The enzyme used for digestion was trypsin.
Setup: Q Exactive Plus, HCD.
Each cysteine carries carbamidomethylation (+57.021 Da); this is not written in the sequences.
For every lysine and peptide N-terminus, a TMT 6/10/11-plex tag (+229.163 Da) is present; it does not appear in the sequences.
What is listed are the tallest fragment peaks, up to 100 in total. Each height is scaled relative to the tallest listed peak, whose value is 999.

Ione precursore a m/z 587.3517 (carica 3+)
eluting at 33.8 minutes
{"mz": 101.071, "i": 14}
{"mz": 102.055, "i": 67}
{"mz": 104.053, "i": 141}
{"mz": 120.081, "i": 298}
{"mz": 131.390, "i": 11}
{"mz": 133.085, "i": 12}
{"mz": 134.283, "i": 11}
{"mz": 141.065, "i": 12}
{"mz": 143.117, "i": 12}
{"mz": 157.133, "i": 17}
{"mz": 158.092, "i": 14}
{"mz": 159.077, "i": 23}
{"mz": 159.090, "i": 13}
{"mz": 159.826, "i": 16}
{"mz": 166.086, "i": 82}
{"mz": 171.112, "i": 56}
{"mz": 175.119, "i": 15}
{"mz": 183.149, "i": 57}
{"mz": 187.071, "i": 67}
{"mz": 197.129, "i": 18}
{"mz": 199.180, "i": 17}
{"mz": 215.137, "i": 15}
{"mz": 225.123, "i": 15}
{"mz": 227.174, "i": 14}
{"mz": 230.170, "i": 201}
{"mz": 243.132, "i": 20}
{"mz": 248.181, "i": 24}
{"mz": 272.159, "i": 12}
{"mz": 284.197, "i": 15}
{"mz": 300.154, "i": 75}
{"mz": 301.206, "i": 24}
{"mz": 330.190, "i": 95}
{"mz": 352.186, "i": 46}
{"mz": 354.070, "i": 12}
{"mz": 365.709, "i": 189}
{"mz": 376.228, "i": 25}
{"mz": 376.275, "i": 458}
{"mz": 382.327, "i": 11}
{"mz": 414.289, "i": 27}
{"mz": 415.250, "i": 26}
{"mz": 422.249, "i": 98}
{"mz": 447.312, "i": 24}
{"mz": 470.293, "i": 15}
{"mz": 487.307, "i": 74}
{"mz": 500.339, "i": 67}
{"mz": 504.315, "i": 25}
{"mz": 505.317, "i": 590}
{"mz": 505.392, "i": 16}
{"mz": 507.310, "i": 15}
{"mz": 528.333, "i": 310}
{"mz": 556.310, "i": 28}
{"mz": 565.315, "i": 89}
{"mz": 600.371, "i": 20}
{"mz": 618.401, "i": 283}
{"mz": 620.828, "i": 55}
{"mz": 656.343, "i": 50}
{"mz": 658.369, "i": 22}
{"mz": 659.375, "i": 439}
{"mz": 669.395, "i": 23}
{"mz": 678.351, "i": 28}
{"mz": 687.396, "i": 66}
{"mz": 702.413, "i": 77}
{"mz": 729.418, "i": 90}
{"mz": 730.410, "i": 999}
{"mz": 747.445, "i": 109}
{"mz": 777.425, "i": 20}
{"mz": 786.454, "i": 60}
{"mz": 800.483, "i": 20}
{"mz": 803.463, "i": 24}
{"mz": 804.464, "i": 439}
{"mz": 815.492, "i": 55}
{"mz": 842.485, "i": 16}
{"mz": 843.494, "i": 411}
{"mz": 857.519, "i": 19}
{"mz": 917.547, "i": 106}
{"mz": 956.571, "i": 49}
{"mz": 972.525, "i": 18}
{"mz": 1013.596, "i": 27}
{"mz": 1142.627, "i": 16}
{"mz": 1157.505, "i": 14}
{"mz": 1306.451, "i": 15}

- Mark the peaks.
  y1	376.28
y2	505.32
y3	618.40
y4	747.45
y5	804.46
y6	917.55
b1	301.21
b3	415.25
b4	528.33
b5	659.38
b6	730.41
b7	843.49
b8	956.57
b9	1013.60
y2-H2O	487.31
y4-NH3^2	365.71
y5-H2O	786.45
y7-NH3^2	507.31
a4	500.34
a6	702.41
internal GI-CO	143.12
internal GE-CO	159.08
internal GI	171.11
internal GE	187.07
internal IL-CO	199.18
internal EL-CO	215.14
internal EL-H2O	225.12
internal IL	227.17
internal EL	243.13
internal ILG	284.20
internal LGE	300.15
immonium E	102.06
immonium M	104.05
intact tag	230.17

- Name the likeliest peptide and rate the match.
  AGGIMAILGELEK (confident, 99%)